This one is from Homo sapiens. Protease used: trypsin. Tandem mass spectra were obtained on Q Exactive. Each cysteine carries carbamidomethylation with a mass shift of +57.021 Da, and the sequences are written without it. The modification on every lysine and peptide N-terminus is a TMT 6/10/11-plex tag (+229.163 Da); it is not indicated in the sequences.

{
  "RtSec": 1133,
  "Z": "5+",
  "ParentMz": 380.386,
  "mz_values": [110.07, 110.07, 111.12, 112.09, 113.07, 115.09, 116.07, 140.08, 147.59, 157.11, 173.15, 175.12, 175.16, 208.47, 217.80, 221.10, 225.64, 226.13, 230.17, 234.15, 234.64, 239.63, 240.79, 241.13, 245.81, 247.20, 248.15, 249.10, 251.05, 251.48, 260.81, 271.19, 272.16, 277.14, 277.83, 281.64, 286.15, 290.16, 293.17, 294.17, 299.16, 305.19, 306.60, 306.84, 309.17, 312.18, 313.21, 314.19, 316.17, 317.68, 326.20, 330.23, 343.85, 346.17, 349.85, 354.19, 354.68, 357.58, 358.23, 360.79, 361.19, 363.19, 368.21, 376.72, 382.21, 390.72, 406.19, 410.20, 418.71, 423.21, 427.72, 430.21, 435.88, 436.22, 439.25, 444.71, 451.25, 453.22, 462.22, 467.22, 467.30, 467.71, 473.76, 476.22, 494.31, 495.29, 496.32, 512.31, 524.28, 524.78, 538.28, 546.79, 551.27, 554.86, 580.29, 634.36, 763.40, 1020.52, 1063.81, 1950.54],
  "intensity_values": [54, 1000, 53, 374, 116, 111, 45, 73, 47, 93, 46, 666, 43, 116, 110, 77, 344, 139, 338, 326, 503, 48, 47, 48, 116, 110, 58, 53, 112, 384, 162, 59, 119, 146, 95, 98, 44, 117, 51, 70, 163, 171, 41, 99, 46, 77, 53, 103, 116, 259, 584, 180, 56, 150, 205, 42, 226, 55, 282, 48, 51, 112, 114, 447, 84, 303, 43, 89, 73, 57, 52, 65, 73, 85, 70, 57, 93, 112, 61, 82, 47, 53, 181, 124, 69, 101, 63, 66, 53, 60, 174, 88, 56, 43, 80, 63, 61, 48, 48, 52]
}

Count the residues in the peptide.
Its length is 12 residues.

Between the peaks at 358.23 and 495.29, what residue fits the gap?
Peak-to-peak difference 137.06; matches histidine (H), residue mass 137.06.

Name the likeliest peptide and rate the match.
QHREPS[Phospho]EQEHRR [99%]

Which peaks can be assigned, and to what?
- imm H, 110.07
- imm R-NH3, 112.09
- y1-H2O, 157.11
- y1, 175.12
- b3³⁺, 217.80
- y3-NH3²⁺, 226.13
- whole tag, 230.17
- y3²⁺, 234.64
- b2-NH3²⁺, 239.63
- b2²⁺, 248.15
- b4³⁺, 260.81
- internal RE, 286.15
- y4-H2O²⁺, 290.16
- b5³⁺, 293.17
- internal HR, 294.17
- y4²⁺, 299.16
- y2-H2O, 313.21
- y2-NH3, 314.19
- b3-NH3²⁺, 317.68
- b3²⁺, 326.20
- a1, 330.23
- y5-H2O²⁺, 354.19
- y5-NH3²⁺, 354.68
- b1, 358.23
- precursor-H3PO4⁵⁺, 360.79
- y5²⁺, 363.19
- b4-NH3²⁺, 382.21
- b4²⁺, 390.72
- y6-H2O²⁺, 418.71
- internal HRE, 423.21
- y6²⁺, 427.72
- b5²⁺, 439.25
- y3-NH3, 451.25
- y7-H3PO4²⁺, 462.22
- a2, 467.30
- b6-H3PO4²⁺, 473.76
- b2, 495.29
- b7-H3PO4²⁺, 538.28
- internal QEHR, 551.27
- y4-NH3, 580.29
- b3-NH3, 634.36
- b4-NH3, 763.40

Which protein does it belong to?
Smad nuclear-interacting protein 1 (SNIP1, Q8TAD8), residues 123 to 134.

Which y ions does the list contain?
y1, y3, y4, y5 and y6.

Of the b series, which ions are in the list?
b1, b2, b3, b4 and b5.